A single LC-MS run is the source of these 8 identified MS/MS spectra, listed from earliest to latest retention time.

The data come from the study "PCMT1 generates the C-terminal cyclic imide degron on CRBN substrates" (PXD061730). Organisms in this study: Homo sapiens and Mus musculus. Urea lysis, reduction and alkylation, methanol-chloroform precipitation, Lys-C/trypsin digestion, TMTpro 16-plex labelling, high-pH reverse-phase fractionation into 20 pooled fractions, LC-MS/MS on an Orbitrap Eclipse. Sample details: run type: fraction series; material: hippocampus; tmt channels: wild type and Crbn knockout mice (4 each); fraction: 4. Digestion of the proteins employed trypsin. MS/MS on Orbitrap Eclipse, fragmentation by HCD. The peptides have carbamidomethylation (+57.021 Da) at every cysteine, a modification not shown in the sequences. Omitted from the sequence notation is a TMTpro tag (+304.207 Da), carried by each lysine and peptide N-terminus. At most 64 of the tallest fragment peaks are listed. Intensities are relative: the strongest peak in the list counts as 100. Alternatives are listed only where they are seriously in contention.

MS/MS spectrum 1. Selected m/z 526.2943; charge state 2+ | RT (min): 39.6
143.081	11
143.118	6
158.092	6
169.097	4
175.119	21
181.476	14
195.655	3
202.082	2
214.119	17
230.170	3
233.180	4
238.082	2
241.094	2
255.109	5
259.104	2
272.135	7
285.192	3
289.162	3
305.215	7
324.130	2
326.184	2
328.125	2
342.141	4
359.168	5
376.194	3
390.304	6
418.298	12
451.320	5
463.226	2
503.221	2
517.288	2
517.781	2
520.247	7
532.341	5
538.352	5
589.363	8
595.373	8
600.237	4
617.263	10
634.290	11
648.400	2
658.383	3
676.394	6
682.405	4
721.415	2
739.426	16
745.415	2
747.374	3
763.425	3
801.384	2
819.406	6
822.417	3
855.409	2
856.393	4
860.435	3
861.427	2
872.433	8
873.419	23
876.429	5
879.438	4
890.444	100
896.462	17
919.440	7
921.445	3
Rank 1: INGSSNR - 85% or LNGSSNR - 15%
Intensity explained: 31%
Labelled peaks for the leading candidate: 175.119 [y1] | 289.162 [y2] | 376.194 [y3] | 463.226 [y4] | 520.247 [y5] | 634.290 [y6] | 418.298 [b1] | 532.341 [b2] | 589.363 [b3] | 676.394 [b4] | 763.425 [b5] | 158.092 [y1-NH3] | 272.135 [y2-NH3] | 359.168 [y3-NH3] | 503.221 [y5-NH3] | 617.263 [y6-NH3] | 658.383 [b4-H2O] | 745.415 [b5-H2O] | 390.304 [a1] | 648.400 [a4] | 517.288 [precursor-H2O++] | 517.781 [precursor-NH3++] | 241.094 [internal NGS-H2O] | 259.104 [internal NGS] | 305.215 [whole tag]

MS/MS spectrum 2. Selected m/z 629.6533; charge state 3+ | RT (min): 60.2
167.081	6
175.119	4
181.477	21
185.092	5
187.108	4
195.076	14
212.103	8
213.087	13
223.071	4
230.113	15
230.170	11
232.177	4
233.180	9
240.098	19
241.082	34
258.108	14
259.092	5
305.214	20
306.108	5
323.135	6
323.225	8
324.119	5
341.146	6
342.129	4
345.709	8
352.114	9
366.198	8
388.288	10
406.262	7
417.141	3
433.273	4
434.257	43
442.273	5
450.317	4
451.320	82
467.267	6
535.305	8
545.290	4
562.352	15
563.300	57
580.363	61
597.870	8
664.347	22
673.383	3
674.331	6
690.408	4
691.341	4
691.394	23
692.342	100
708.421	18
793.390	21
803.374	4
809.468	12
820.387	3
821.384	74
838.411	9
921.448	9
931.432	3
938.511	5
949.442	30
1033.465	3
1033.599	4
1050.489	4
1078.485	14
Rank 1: EEEEQETQEK - 99%
Intensity explained: 78%
Labelled peaks: 451.320 [y1] | 580.363 [y2] | 708.421 [y3] | 809.468 [y4] | 938.511 [y5] | 434.257 [b1] | 563.300 [b2] | 692.342 [b3] | 821.384 [b4] | 949.442 [b5] | 1078.485 [b6] | 562.352 [y2-H2O] | 690.408 [y3-H2O] | 691.394 [y3-NH3] | 345.709 [y3-H2O++] | 545.290 [b2-H2O] | 674.331 [b3-H2O] | 803.374 [b4-H2O] | 931.432 [b5-H2O] | 406.262 [a1] | 535.305 [a2] | 664.347 [a3] | 793.390 [a4] | 921.448 [a5] | 1050.489 [a6] | 212.103 [internal TQ-H2O] | 230.113 [internal TQ] | 240.098 [internal EQ-H2O] | 241.082 [internal EE-H2O] | 258.108 [internal EQ] | 259.092 [internal EE] | 305.214 [whole tag]

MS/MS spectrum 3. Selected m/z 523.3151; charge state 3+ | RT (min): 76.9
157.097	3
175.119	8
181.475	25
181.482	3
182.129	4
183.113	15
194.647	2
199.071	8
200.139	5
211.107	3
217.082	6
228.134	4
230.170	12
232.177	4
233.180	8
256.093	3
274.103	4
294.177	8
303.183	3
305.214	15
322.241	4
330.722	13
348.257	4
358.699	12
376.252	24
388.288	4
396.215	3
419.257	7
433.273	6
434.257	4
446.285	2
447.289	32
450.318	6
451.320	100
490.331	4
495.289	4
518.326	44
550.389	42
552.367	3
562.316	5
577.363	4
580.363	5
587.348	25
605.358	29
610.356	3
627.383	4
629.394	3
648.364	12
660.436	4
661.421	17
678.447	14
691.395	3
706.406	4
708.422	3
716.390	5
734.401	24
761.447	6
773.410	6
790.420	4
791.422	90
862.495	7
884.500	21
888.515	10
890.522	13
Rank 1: AAASEGVQVK - 99%
Intensity explained: 67%
Labelled peaks: 451.320 [y1] | 550.389 [y2] | 678.447 [y3] | 376.252 [b1] | 447.289 [b2] | 518.326 [b3] | 605.358 [b4] | 734.401 [b5] | 791.422 [b6] | 660.436 [y3-H2O] | 661.421 [y3-NH3] | 587.348 [b4-H2O] | 716.390 [b5-H2O] | 773.410 [b6-H2O] | 348.257 [a1] | 490.331 [a3] | 577.363 [a4] | 706.406 [a5] | 157.097 [internal GV] | 199.071 [internal SE-H2O] | 200.139 [internal VQ-CO] | 217.082 [internal SE] | 228.134 [internal VQ] | 256.093 [internal SEG-H2O] | 274.103 [internal SEG] | 305.214 [whole tag]

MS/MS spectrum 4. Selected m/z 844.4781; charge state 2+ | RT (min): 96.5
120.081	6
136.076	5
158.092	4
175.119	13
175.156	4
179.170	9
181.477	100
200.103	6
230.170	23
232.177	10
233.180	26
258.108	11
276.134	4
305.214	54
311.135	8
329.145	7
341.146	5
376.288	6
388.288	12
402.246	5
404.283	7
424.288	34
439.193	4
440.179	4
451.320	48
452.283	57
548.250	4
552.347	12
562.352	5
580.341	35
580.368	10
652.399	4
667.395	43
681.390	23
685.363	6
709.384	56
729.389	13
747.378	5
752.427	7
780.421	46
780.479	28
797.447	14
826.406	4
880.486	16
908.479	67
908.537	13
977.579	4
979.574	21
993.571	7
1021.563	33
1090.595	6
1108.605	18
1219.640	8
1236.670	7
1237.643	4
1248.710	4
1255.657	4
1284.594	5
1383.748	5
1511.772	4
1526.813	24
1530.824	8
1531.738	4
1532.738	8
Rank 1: FQEAQLSEK - 99%
Intensity explained: 65%
Labelled peaks: 451.320 [y1] | 580.368 [y2] | 667.395 [y3] | 780.479 [y4] | 908.537 [y5] | 979.574 [y6] | 1236.670 [y8] | 452.283 [b1] | 580.341 [b2] | 709.384 [b3] | 780.421 [b4] | 908.479 [b5] | 1021.563 [b6] | 1108.605 [b7] | 1237.643 [b8] | 562.352 [y2-H2O] | 1090.595 [b7-H2O] | 424.288 [a1] | 552.347 [a2] | 681.390 [a3] | 752.427 [a4] | 880.486 [a5] | 993.571 [a6] | 200.103 [internal AQ] | 258.108 [internal QE] | 311.135 [internal QEA-H2O] | 329.145 [internal QEA] | 120.081 [Imm-F] | 305.214 [whole tag]

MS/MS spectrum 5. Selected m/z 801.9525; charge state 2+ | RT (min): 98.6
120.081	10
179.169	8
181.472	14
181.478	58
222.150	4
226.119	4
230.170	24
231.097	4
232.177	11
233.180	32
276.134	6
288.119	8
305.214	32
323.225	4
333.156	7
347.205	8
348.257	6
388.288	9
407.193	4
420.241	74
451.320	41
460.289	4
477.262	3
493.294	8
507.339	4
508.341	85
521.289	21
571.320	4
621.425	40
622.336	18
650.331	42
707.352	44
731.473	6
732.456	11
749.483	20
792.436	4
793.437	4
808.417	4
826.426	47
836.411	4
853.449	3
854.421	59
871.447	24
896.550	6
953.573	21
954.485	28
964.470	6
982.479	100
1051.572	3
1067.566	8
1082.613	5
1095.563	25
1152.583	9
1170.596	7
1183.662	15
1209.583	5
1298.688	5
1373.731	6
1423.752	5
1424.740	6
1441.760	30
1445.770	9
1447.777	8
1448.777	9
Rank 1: DTEGFQIGK - 99%
Intensity explained: 71%
Labelled peaks: 451.320 [y1] | 508.341 [y2] | 621.425 [y3] | 749.483 [y4] | 896.550 [y5] | 953.573 [y6] | 1082.613 [y7] | 1183.662 [y8] | 420.241 [b1] | 521.289 [b2] | 650.331 [b3] | 707.352 [b4] | 854.421 [b5] | 982.479 [b6] | 1095.563 [b7] | 1152.583 [b8] | 731.473 [y4-H2O] | 732.456 [y4-NH3] | 836.411 [b5-H2O] | 964.470 [b6-H2O] | 493.294 [a2] | 622.336 [a3] | 826.426 [a5] | 954.485 [a6] | 1067.566 [a7] | 793.437 [precursor-NH3++] | 231.097 [internal TE] | 276.134 [internal FQ] | 288.119 [internal TEG] | 333.156 [internal GFQ] | 120.081 [Imm-F] | 305.214 [whole tag]

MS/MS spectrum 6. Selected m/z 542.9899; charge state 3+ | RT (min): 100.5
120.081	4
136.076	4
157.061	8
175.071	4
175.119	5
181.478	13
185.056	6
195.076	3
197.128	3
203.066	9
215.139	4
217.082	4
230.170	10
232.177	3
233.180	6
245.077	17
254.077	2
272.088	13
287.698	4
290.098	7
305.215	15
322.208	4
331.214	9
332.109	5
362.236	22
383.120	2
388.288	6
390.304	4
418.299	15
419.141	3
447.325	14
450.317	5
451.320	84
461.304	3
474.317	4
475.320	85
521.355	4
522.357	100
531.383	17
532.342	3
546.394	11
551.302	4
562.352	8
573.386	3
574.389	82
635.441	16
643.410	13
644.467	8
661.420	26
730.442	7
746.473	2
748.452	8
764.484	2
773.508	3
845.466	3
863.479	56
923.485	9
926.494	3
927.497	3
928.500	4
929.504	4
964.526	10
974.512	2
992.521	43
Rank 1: GLVSSDELAK - 99%
Intensity explained: 79%
Labelled peaks: 451.320 [y1] | 522.357 [y2] | 635.441 [y3] | 764.484 [y4] | 362.236 [b1] | 475.320 [b2] | 574.389 [b3] | 661.420 [b4] | 748.452 [b5] | 863.479 [b6] | 992.521 [b7] | 746.473 [y4-H2O] | 643.410 [b4-H2O] | 730.442 [b5-H2O] | 845.466 [b6-H2O] | 974.512 [b7-H2O] | 447.325 [a2] | 546.394 [a3] | 964.526 [a7] | 157.061 [internal SS-H2O] | 175.071 [internal SS] | 185.056 [internal SD-H2O] | 203.066 [internal SD] | 217.082 [internal DE-CO] | 245.077 [internal DE] | 272.088 [internal SSD-H2O] | 290.098 [internal SSD] | 332.109 [internal SDE] | 419.141 [internal SSDE] | 305.215 [whole tag]

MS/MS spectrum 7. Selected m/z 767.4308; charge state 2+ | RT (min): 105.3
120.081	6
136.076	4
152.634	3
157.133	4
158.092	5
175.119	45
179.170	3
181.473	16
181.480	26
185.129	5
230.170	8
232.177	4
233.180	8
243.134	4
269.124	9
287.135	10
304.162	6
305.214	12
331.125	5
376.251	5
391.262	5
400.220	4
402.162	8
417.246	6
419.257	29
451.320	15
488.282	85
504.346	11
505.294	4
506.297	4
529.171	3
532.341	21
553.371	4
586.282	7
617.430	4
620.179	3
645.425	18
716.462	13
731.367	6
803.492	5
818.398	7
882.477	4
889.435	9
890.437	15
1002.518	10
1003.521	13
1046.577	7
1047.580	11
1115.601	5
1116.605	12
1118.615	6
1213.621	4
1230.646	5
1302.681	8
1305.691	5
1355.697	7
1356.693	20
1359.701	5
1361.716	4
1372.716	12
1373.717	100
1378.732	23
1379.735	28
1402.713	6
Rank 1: NLLASGADAIER - 99%
Intensity explained: 45%
Labelled peaks: 175.119 [y1] | 304.162 [y2] | 417.246 [y3] | 488.282 [y4] | 731.367 [y7] | 818.398 [y8] | 889.435 [y9] | 1002.518 [y10] | 1115.601 [y11] | 419.257 [b1] | 532.341 [b2] | 645.425 [b3] | 716.462 [b4] | 803.492 [b5] | 1046.577 [b8] | 158.092 [y1-NH3] | 287.135 [y2-NH3] | 400.220 [y3-NH3] | 586.282 [y5-NH3] | 391.262 [a1] | 504.346 [a2] | 617.430 [a3] | 157.133 [internal LA-CO] | 185.129 [internal LA] | 243.134 [internal IE] | 331.125 [internal SGAD] | 305.214 [whole tag]

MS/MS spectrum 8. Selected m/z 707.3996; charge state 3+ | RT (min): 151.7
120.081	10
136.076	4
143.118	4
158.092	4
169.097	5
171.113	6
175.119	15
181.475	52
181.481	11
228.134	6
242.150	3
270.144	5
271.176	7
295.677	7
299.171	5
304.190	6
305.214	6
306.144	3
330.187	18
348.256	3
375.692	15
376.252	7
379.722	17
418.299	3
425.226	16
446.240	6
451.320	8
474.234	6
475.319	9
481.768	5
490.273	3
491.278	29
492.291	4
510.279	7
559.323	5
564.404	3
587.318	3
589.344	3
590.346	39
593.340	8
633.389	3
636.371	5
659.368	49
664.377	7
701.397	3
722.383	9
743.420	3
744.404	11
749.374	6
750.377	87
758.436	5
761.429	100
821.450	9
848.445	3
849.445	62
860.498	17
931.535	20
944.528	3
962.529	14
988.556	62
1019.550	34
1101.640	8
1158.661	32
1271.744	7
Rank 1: ADVCVLGIGAVPATGFLR - 99%
Intensity explained: 71%
Labelled peaks: 175.119 [y1] | 492.291 [y4] | 593.340 [y5] | 664.377 [y6] | 761.429 [y7] | 860.498 [y8] | 931.535 [y9] | 988.556 [y10] | 1101.640 [y11] | 1158.661 [y12] | 1271.744 [y13] | 636.371 [y13++] | 376.252 [b1] | 491.278 [b2] | 590.346 [b3] | 750.377 [b4] | 849.445 [b5] | 962.529 [b6] | 1019.550 [b7] | 158.092 [y1-NH3] | 271.176 [y2-NH3] | 743.420 [y7-H2O] | 744.404 [y7-NH3] | 348.256 [a1] | 722.383 [a4] | 821.450 [a5] | 701.397 [precursor-H2O+++] | 143.118 [internal LG-CO] | 169.097 [internal PA] | 171.113 [internal LG] | 228.134 [internal GIG] | 242.150 [internal IGA] | 270.144 [internal PAT] | 299.171 [internal GIGA] | 306.144 [internal TGF] | 474.234 [internal PATGF] | 587.318 [internal PATGFL] | 120.081 [Imm-F] | 305.214 [whole tag]